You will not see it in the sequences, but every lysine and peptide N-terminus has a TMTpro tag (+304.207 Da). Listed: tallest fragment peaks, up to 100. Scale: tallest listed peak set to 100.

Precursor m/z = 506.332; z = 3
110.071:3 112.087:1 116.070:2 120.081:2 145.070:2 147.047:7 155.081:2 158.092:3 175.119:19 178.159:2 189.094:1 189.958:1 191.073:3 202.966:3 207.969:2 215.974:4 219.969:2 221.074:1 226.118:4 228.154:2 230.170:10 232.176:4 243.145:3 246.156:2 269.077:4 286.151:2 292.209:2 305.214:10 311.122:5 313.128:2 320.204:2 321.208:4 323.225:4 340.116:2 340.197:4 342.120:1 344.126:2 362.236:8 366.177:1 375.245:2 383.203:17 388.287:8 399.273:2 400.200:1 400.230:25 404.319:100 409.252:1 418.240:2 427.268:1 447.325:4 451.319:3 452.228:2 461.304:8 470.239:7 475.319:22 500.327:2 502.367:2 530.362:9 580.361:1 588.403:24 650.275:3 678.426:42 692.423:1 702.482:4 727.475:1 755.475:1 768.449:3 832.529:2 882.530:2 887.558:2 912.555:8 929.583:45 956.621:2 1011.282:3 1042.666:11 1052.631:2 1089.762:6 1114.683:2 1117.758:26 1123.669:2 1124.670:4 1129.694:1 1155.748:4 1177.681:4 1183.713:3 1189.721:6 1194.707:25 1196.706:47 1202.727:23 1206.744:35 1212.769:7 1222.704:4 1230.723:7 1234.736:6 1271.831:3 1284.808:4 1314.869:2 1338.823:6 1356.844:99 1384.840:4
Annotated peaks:
175.12 → y1
246.16 → y2
400.23 → y4
832.53 → y5
929.58 → y6
1042.67 → y7
1155.75 → y8
362.24 → b1
475.32 → b2
588.40 → b3
1117.76 → b5
1271.83 → b7
158.09 → y1-NH3
286.15 → y3-NH3
383.20 → y4-NH3
912.56 → y6-NH3
447.33 → a2
1089.76 → a5
500.33 → parent-H2O+++
226.12 → internal PGA
755.48 → internal PKPGA
112.09 → immonium R-NH3
305.21 → intact tag
Peptide matches:
  GLLPKPGAR 0.99
Calculated mass: 1515.9746 Da
Share of listed intensity explained: 30%
From protein: Solute carrier organic anion transporter family member 2A1 (Slco2a1, Q9EPT5)
Taxon: Mus musculus

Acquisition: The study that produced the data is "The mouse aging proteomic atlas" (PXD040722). The biological source of the sample is Mus musculus. Proteomic atlas of aging across eight mouse tissues (aorta, brain, heart, kidney, liver, lung, gastrocnemius muscle, abdominal skin) from male mice aged 6, 15, 24 and 30 months, with 4 biological replicates per age. Whole-tissue lysates and, for five tissues, a low-soluble protein-enriched fraction were analysed with TMT16plex labelling, so each multiplexed run combines all ages. The sample: strain: C57BL/6J; genotype: wild type; mixed in run: ages 6, 15, 24 and 30 months. Proteolysis was carried out with trypsin. Run on Orbitrap Fusion Lumos.